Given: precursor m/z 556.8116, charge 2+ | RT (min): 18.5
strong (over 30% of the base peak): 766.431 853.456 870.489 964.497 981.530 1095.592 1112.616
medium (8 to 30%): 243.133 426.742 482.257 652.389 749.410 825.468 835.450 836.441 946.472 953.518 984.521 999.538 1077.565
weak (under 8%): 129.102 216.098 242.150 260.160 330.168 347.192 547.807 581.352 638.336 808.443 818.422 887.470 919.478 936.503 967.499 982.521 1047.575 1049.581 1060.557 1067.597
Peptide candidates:
1. KPRAGAANSQL - near certain, 99%
Formula: C46H81N17O15
Theoretical neutral mass: 1111.6098 Da
Share of listed intensity explained: 71%
Source protein: Protein CUSTOS (CUSTOS, Q96C57)
Position in protein: 45-55
Order not fixed by the main ion series: R3-A6
Assignments: 260.160 [y2]; 347.192 [y3]; 887.470 [y9]; 984.521 [y10]; 581.352 [b6]; 652.389 [b7]; 766.431 [b8]; 853.456 [b9]; 981.530 [b10]; 242.150 [y2-H2O]; 243.133 [y2-NH3]; 330.168 [y3-NH3]; 967.499 [y10-NH3]; 749.410 [b8-NH3]; 835.450 [b9-H2O]; 836.441 [b9-NH3]; 964.497 [b10-NH3]; 482.257 [b10-H2O^2]; 825.468 [a9]; 547.807 [precursor-H2O^2]; 1112.616 [precursor]; 216.098 [int SQ]

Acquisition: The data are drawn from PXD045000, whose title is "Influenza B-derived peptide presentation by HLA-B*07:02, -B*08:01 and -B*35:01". The sample comes from Homo sapiens. Experimental condition: strain: C1R.B*07:02; material: B-lymphoblastoid cells; genotype: transfected with HLA-B*07:02; treatment: uninfected; extract: HLA class I peptides immunopurified with W6/32 antibody; fraction: pool 6. Enzyme: none (no digestion step). Spectrometer: Q Exactive.